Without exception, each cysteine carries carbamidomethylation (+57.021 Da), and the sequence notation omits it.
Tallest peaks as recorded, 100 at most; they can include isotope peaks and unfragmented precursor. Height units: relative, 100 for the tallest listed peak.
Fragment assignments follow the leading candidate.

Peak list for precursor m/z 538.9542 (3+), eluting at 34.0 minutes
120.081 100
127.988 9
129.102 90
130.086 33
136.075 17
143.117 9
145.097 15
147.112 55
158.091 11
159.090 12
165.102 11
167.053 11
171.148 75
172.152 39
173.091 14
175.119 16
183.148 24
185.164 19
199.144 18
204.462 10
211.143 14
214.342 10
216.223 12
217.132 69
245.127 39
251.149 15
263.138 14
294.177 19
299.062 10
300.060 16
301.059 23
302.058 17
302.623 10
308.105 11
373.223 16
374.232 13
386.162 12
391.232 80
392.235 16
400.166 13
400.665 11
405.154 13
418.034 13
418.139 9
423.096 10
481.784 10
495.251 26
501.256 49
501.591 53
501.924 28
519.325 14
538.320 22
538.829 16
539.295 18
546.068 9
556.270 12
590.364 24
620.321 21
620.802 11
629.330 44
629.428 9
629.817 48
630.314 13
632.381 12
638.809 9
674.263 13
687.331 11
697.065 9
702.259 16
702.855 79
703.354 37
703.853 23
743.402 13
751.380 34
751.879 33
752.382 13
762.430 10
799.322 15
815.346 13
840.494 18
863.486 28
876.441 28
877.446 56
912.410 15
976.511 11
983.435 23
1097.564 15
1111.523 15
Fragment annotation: 120.081 (immonium F), 129.102 (y1-H2O), 391.232 (y3), 702.855 (y11++), 147.112 (y1), 501.591 (y12+++ 13C), 501.256 (y12+++), 703.354 (y11++ 13C), 751.380 (y12++), 751.879 (y12++ 13C), 130.086 (y1-NH3), 501.924 (y12+++ 13C2), 590.364 (y5), 183.148 (a2), 703.853 (y11++ 13C2), 620.321 (y10-H2O++), 294.177 (y2), 840.494 (y7), 373.223 (y3-H2O), 392.235 (y3 13C), 912.410 (b7), 211.143 (b2), 519.325 (y4), 405.154 (PFC internal), 752.382 (y12++ 13C2), 620.802 (y10-NH3++), 418.139 (CQE internal)
Proposed sequence: LPFCQEHLAKPFK (near certain)
Molecular formula: C76H115N19O18S
Calculated monoisotopic mass: 1613.8388 Da
Share of listed intensity explained: 45%
Bonds covered: 9 of 12
Protein match: CENP-V/GFA domain-containing protein (ASPBRDRAFT_131017, A0A1L9UD32)
Organism: Aspergillus brasiliensis
Neutral mass: 1613.841 Da

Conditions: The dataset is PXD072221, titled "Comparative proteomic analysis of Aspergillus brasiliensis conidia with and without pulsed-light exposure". The sample is from Aspergillus brasiliensis CBS 101740. Sample details: strain: CBS 101740; material: conidia; treatment: pulsed light; dose: 1.24 J/cm2. The enzyme used for digestion was trypsin. Run on Q Exactive HF.